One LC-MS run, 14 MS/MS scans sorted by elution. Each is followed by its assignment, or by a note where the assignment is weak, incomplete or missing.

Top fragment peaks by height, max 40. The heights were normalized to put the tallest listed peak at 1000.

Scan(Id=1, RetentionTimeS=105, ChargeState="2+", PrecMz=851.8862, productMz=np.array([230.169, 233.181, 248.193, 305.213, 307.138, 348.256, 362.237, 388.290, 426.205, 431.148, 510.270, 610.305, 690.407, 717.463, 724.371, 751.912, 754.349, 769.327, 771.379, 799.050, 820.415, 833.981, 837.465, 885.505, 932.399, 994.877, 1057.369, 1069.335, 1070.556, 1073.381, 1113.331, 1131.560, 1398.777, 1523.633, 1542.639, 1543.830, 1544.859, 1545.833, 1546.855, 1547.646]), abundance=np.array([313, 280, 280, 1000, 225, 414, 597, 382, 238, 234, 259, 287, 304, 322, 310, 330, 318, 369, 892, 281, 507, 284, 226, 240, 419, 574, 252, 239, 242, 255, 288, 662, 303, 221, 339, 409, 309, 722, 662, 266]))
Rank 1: [TMTpro]-GC[Carbamidomethyl]SC[Carbamidomethyl]YC[Carbamidomethyl]C[Carbamidomethyl]K[TMTpro] (confidence 0.90)
Modified residues: a TMTpro tag on the N-terminus, carbamidomethylation on C2, carbamidomethylation on C4, carbamidomethylation on C6, carbamidomethylation on C7 and a TMTpro tag on K8
Intensity explained: 24%
Precursor neutral mass: 1701.758 Da
Order not shown by the fragments: C2-C4, C6-K8
Fragment annotation: 305.213 whole tag | 362.237 b1 | 754.349 y3-NH3 | 769.327 b4 | 771.379 y3 | 932.399 b5

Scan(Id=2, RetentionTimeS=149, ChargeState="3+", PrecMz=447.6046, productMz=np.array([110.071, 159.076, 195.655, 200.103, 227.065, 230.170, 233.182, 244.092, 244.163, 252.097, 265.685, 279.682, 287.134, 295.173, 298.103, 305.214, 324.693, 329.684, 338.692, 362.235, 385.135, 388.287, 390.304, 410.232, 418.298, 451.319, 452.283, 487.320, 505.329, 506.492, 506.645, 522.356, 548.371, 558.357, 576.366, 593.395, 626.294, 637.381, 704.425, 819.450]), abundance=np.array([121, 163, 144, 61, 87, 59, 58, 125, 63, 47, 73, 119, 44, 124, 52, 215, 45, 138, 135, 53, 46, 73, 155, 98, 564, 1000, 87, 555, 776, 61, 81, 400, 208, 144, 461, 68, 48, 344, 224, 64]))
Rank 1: [TMTpro]-ISAQDAK[TMTpro] (confidence 0.90)
Modified residues: a TMTpro tag on the N-terminus and a TMTpro tag on K7
Intensity explained: 76%
Precursor neutral mass: 1339.792 Da
Order not shown by the fragments: none
Fragment annotation: 159.076 int SA | 200.103 int AQ | 244.092 int QD | 287.134 int SAQ | 305.214 whole tag | 390.304 a1 | 410.232 y5-NH3++ | 418.298 b1 | 451.319 y1 | 487.320 b2-H2O | 505.329 b2 | 522.356 y2 | 548.371 a3 | 558.357 b3-H2O | 576.366 b3 | 637.381 y3 | 704.425 b4 | 819.450 b5

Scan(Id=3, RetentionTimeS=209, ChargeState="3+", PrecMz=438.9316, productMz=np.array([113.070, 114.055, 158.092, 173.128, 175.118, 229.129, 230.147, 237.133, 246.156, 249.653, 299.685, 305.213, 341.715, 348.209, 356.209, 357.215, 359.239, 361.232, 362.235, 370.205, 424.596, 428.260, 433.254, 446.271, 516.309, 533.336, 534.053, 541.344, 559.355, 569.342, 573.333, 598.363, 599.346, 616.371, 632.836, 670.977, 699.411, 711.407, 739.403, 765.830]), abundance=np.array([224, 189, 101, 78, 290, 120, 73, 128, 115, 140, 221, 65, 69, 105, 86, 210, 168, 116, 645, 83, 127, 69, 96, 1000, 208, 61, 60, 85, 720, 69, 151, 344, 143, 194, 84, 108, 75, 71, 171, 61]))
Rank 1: [TMTpro]-GLQNGVPGLR (confidence 0.55); or another sequence or form (confidence 0.45)
Precursor neutral mass: 1313.773 Da
Fragment annotation: 158.092 y1-NH3 | 175.118 y1 | 299.685 y6++ | 305.213 whole tag | 362.235 b1 | 433.254 precursor-NH3+++ | 541.344 y5 | 598.363 y6 | 699.411 b4-H2O

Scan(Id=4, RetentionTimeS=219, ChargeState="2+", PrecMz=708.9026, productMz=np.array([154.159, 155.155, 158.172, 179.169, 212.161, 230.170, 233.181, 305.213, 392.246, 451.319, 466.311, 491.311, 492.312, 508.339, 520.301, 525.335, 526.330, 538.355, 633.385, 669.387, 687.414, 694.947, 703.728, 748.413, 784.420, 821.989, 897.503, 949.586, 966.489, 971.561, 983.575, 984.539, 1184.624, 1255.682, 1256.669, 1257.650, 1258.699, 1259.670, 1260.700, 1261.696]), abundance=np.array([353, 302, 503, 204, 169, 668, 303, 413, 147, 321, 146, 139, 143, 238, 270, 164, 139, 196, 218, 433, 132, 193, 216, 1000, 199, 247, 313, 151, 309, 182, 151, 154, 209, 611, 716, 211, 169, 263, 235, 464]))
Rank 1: [TMTpro]-SGAIDMSK[TMTpro] (confidence 0.99)
Modified residues: a TMTpro tag on the N-terminus and a TMTpro tag on K8
Intensity explained: 34%
Precursor neutral mass: 1415.791 Da
Order not shown by the fragments: G2-A3
Fragment annotation: 305.213 whole tag | 392.246 b1 | 451.319 y1 | 492.312 a3 | 520.301 b3 | 538.355 y2 | 633.385 b4 | 669.387 y3 | 748.413 b5 | 784.420 y4 | 897.503 y5 | 966.489 b7

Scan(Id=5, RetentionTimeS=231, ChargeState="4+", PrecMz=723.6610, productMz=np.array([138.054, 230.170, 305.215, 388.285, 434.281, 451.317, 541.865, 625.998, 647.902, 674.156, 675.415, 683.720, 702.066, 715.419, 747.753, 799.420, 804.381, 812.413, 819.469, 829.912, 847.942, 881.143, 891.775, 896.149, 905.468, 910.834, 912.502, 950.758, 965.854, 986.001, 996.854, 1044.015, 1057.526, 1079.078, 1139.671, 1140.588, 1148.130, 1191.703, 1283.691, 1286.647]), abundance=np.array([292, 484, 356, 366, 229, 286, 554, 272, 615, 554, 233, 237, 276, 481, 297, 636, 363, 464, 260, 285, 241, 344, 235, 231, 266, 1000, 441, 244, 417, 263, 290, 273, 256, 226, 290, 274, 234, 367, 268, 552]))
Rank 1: [TMTpro]-MLGGEEEK[TMTpro]DPDAQK[TMTpro]K[TMTpro] (confidence 0.90)
Modified residues: a TMTpro tag on the N-terminus, a TMTpro tag on K8, a TMTpro tag on K14 and a TMTpro tag on K15
Intensity explained: 23%
Precursor neutral mass: 2890.615 Da
Order not shown by the fragments: L2-D9, A12-K14
Fragment annotation: 305.215 whole tag | 451.317 y1 | 541.865 y4++ | 647.902 y6++ | 799.420 b9++ | 819.469 y14+++ | 847.942 b10++ | 905.468 b11++

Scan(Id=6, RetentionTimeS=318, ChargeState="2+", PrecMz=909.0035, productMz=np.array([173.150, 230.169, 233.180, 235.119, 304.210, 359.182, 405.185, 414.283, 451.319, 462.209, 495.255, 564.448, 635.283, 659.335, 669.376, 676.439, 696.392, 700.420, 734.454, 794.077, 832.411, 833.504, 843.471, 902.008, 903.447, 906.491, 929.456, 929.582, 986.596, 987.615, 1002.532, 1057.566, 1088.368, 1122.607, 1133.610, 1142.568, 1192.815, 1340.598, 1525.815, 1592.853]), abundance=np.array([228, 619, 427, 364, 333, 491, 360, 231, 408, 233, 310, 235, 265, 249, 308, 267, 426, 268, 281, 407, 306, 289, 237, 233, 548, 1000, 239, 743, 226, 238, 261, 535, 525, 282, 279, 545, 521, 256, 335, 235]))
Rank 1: not identified
Precursor neutral mass: 1815.992 Da

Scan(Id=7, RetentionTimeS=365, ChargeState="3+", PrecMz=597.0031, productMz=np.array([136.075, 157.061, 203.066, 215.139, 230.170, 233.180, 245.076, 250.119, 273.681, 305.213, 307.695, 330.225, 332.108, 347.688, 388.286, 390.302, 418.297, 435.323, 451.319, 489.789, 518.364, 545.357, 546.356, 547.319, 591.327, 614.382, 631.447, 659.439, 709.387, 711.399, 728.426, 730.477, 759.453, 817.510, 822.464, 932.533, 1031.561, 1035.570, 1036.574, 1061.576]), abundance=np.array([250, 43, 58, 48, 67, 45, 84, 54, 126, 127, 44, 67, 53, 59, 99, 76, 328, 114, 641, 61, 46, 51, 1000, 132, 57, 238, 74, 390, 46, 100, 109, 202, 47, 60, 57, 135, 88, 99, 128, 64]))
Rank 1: [TMTpro]-LQIASDENYK[TMTpro] (confidence 0.99)
Modified residues: a TMTpro tag on the N-terminus and a TMTpro tag on K10
Intensity explained: 74%
Precursor neutral mass: 1787.987 Da
Order not shown by the fragments: none
Fragment annotation: 136.075 Y immonium | 203.066 int SD | 245.076 int DE | 305.213 whole tag | 307.695 y2++ | 332.108 int SDE | 390.302 a1 | 418.297 b1 | 451.319 y1 | 518.364 a2 | 546.356 b2 | 591.327 precursor-NH3+++ | 614.382 y2 | 631.447 a3 | 659.439 b3 | 711.399 y3-NH3 | 728.426 y3 | 730.477 b4 | 817.510 b5 | 932.533 b6 | 1061.576 b7

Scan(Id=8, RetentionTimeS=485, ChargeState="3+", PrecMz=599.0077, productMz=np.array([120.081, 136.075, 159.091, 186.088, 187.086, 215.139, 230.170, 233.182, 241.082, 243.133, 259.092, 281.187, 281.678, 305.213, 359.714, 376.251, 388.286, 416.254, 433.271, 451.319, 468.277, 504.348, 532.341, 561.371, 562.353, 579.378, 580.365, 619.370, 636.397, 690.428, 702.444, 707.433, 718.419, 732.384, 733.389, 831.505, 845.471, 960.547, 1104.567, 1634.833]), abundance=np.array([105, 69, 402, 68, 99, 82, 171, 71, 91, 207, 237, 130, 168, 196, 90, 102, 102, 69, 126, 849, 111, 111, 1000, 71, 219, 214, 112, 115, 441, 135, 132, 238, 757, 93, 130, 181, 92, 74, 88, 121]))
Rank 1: not identified
Precursor neutral mass: 1794.001 Da

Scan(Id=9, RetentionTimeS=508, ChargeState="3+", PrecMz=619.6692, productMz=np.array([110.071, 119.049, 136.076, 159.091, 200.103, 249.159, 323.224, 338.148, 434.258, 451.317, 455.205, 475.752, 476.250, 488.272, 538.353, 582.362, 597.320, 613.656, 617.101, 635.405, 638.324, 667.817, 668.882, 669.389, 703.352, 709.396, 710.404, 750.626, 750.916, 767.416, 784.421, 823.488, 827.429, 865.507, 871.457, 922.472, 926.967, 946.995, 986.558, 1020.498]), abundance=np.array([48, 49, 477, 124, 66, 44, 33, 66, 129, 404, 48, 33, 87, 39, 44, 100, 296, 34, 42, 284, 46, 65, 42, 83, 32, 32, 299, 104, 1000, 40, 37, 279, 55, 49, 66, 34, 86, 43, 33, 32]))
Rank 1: [TMTpro]-EYILYSDSMK[TMTpro] (confidence 0.99)
Modified residues: a TMTpro tag on the N-terminus and a TMTpro tag on K10
Intensity explained: 45%
Precursor neutral mass: 1855.986 Da
Order not shown by the fragments: none
Fragment annotation: 136.076 Y immonium | 434.258 b1 | 451.317 y1 | 582.362 y2 | 597.320 b2 | 669.389 y3 | 710.404 b3 | 784.421 y4 | 823.488 b4 | 871.457 y5 | 986.558 b5

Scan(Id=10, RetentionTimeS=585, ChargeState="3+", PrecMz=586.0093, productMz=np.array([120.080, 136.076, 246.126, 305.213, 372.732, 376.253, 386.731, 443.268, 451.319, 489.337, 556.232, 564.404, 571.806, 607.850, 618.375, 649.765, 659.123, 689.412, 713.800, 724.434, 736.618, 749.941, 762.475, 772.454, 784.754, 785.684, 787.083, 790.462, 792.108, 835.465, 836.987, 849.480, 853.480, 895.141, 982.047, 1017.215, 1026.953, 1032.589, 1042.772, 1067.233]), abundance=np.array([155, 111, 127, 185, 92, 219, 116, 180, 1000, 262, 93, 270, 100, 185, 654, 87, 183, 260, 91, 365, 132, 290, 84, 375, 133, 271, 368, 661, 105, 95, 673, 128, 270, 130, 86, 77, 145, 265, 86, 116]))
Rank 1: [TMTpro]-ALEATIEC[Carbamidomethyl]IK[TMTpro] (confidence 0.99)
Modified residues: a TMTpro tag on the N-terminus, carbamidomethylation on C8 and a TMTpro tag on K10
Intensity explained: 53%
Precursor neutral mass: 1755.006 Da
Order not shown by the fragments: none
Fragment annotation: 305.213 whole tag | 376.253 b1 | 451.319 y1 | 489.337 b2 | 564.404 y2 | 618.375 b3 | 689.412 b4 | 724.434 y3 | 772.454 b5-H2O | 790.462 b5 | 835.465 y4-H2O | 853.480 y4 | 1032.589 b7

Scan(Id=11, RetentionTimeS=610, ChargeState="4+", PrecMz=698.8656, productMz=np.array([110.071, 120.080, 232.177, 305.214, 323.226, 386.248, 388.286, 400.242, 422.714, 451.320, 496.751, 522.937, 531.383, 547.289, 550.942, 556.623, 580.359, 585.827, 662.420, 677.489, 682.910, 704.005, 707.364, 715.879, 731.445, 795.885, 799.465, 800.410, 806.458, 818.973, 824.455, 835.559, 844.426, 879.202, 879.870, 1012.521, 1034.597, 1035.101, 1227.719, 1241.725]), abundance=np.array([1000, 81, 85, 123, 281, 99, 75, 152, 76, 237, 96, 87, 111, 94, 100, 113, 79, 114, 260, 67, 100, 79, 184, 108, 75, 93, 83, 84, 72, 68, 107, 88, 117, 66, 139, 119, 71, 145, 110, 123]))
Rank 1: [TMTpro]-LLMHLEEMQHTISTDEEK[TMTpro] (confidence 0.99)
Modified residues: a TMTpro tag on the N-terminus and a TMTpro tag on K18
Intensity explained: 45%
Precursor neutral mass: 2791.433 Da
Order not shown by the fragments: L1-L2, L5-E7, M8-H10, S13-E16
Fragment annotation: 110.071 H immonium | 305.214 whole tag | 400.242 b4++ | 451.320 y1 | 522.937 b10+++ | 531.383 b2 | 556.623 b11+++ | 580.359 y2 | 585.827 b7++ | 662.420 b3 | 1012.521 y6

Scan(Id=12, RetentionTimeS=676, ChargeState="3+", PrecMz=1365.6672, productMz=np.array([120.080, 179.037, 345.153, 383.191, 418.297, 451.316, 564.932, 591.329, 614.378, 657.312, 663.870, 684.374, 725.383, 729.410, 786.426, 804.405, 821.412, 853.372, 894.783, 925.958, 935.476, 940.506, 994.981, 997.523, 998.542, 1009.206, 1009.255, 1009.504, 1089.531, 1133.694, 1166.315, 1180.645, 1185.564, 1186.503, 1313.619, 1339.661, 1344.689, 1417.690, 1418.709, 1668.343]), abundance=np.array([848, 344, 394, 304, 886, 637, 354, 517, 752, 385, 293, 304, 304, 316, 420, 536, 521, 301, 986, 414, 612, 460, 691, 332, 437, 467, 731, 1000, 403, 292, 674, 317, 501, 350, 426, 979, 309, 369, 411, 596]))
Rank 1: [TMTpro]-LAYSSAM[Oxidation]LSSAESSLDFSQSSSLLNGGSGPGGDYK[TMTpro] (confidence 0.60); or another sequence or form (confidence 0.40)
Precursor neutral mass: 4093.980 Da
Fragment annotation: 120.080 F immonium | 418.297 b1 | 451.316 y1 | 614.378 y2 | 729.410 y3 | 786.426 y4 | 940.506 y6 | 997.523 y7 | 1180.645 b9-CH4SO | 1417.690 y26-NH3++

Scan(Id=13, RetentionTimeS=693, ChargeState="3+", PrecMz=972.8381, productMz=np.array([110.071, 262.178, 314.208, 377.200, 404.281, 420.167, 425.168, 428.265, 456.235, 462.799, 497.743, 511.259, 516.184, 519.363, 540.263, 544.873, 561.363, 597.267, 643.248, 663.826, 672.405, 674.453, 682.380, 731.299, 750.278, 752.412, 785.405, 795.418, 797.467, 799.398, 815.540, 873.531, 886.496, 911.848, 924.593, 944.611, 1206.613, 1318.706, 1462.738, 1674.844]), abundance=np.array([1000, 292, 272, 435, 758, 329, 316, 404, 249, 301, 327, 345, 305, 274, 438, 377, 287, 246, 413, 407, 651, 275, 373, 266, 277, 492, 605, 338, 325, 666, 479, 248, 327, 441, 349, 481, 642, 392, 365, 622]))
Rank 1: [TMTpro]-VGQILHPEEC[Carbamidomethyl]MYAVGQGALGVEVR (confidence 0.55); or another sequence or form (confidence 0.45)
Precursor neutral mass: 2915.492 Da
Fragment annotation: 110.071 H immonium | 404.281 b1 | 561.363 a3 | 672.405 y6 | 815.540 b5 | 1318.706 y13

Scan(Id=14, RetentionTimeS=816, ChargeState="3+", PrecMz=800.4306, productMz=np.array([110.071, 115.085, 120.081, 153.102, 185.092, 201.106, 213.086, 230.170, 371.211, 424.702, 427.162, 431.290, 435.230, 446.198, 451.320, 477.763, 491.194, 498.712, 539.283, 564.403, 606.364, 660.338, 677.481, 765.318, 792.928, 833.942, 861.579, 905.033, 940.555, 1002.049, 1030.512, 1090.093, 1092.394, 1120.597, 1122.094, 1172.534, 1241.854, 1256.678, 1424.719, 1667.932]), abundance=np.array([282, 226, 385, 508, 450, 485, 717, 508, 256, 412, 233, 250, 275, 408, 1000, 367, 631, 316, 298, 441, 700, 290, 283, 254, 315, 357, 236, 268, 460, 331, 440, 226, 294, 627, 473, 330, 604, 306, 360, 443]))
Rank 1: [Acetyl]-MK[TMTpro]PDETPMFDPSLLK[TMTpro] (confidence 0.90)
Modified residues: acetylation on the N-terminus, a TMTpro tag on K2 and a TMTpro tag on K15
Intensity explained: 27%
Precursor neutral mass: 2398.270 Da
Order not shown by the fragments: M1-K2, P3-D10, P11-S12
Fragment annotation: 120.081 F immonium | 431.290 y5++ | 451.320 y1 | 491.194 int PMFD | 564.403 y2 | 606.364 b2 | 677.481 y3 | 861.579 y5 | 1030.512 b6-H2O

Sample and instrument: The sample under study is from Homo sapiens. Digest: trypsin. Spectra were acquired by HCD fragmentation; the instrument was Orbitrap Astral.